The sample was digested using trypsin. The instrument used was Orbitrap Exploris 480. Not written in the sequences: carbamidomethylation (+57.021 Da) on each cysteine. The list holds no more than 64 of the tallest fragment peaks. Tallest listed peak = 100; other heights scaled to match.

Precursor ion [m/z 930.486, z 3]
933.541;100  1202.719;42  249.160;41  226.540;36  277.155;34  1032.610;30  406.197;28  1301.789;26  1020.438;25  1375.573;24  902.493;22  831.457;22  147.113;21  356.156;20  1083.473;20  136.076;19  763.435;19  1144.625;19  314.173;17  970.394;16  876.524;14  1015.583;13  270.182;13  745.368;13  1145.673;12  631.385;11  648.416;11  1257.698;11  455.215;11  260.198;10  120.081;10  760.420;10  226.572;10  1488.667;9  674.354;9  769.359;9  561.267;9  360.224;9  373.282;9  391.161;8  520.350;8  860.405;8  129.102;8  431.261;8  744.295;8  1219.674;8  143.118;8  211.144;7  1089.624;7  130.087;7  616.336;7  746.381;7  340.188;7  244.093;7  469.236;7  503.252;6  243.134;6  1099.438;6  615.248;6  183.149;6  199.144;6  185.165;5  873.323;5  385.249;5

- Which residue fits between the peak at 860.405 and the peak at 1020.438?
  The match is cysteine (C) with carbamidomethylation: gap 160.033, residue mass 160.031.

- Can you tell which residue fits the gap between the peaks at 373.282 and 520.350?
  Here the gap is 147.068, a match for phenylalanine (F) with its residue mass of 147.068.

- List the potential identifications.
  1. YIEPIEDCPSGNIVGLVGIDQFLLK (confidence 0.99)

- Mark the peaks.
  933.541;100 [y8]  1202.719;42 [y11]  249.160;41 [a2]  226.540;36 [unknown]  277.155;34 [b2]  1032.610;30 [y9]  406.197;28 [b3]  1301.789;26 [y12]  1020.438;25 [b8]  1375.573;24 [b12]  902.493;22 [unknown]  831.457;22 [unknown]  147.113;21 [y1]  356.156;20 [int(PSGN)]  1083.473;20 [unknown]  136.076;19 [imm. Y]  763.435;19 [y6]  1144.625;19 [unknown]  314.173;17 [unknown]  970.394;16 [unknown]  876.524;14 [y7]  1015.583;13 [y9-NH3]  270.182;13 [int(IVG)]  745.368;13 [b6]  1145.673;12 [unknown]  631.385;11 [y5-NH3]  648.416;11 [y5]  1257.698;11 [unknown]  455.215;11 [int(PIED)]  260.198;10 [y2]  120.081;10 [imm. F]  760.420;10 [unknown]  226.572;10 [unknown]  1488.667;9 [b13]  674.354;9 [unknown]  769.359;9 [unknown]  561.267;9 [unknown]  360.224;9 [unknown]  373.282;9 [y3]  391.161;8 [int(DQF)]  520.350;8 [y4]  860.405;8 [b7]  129.102;8 [y1-H2O]  431.261;8 [unknown]  744.295;8 [unknown]  1219.674;8 [unknown]  143.118;8 [unknown]  211.144;7 [int(PI)]  1089.624;7 [unknown]  130.087;7 [y1-NH3]  616.336;7 [b5]  746.381;7 [unknown]  340.188;7 [int(IEP)]  244.093;7 [int(DQ)]  469.236;7 [unknown]  503.252;6 [b4]  243.134;6 [int(IE)]  1099.438;6 [unknown]  615.248;6 [int(PIEDC)]  183.149;6 [int(PI-CO)]  199.144;6 [unknown]  185.165;5 [unknown]  873.323;5 [unknown]  385.249;5 [unknown]

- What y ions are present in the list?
  y1, y2, y3, y4, y5, y6, y7, y8, y9, y11 and y12.

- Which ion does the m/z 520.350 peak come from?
  The signal at m/z 520.350 is annotated y4: the last 4 residues (FLLK), charge 1+.

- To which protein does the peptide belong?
  Elongation factor 2 (FOMPIDRAFT_1023239, S8E972, Fomitopsis schrenkii), residues 441 to 465.

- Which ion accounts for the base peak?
  m/z 933.541 is identified as y8, representing the last 8 residues (GIDQFLLK), charge 1+.